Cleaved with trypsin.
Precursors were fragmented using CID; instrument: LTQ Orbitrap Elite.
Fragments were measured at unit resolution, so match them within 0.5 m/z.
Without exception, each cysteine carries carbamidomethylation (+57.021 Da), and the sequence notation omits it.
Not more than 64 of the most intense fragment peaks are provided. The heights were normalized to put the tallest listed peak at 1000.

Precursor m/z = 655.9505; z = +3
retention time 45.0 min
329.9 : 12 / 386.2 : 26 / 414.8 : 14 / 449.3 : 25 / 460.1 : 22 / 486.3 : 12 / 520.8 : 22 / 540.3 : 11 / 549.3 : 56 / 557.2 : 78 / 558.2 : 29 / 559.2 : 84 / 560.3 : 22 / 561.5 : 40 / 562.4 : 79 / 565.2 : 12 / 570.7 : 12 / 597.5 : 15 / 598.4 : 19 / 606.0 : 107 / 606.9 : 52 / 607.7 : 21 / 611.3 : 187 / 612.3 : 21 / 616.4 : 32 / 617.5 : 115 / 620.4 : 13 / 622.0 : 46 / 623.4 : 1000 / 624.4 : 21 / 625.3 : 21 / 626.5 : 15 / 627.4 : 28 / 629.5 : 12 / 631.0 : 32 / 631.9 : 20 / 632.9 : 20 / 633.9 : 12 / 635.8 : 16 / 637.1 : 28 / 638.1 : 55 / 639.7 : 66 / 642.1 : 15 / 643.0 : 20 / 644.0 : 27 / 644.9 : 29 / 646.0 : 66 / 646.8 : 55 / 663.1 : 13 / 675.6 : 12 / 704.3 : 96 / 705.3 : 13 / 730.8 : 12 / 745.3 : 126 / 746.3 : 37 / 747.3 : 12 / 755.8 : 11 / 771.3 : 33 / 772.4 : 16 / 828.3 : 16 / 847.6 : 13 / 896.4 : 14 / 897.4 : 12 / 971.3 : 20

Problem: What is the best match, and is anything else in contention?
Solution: LRDACEPES(ph)GPDPSTVR (0.99)

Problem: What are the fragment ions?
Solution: 449.3: y9-H3PO4^2 | 520.8: b9-H3PO4^2 | 549.3: b10-H3PO4^2 | 559.2: y5 | 560.3: y5 M+1 | 611.3: y11^2 | 616.4: b5 | 623.4: precursor-H3PO4^3 | 704.3: b12^2 | 745.3: b6 | 746.3: b6 M+1 | 771.3: y7 | 772.4: y7 M+1 | 971.3: b8

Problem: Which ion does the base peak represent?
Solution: Peak m/z 623.4 -> precursor-H3PO4^3: the whole peptide after loss of phosphoric acid.

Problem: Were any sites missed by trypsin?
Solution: The count is 1, after R2.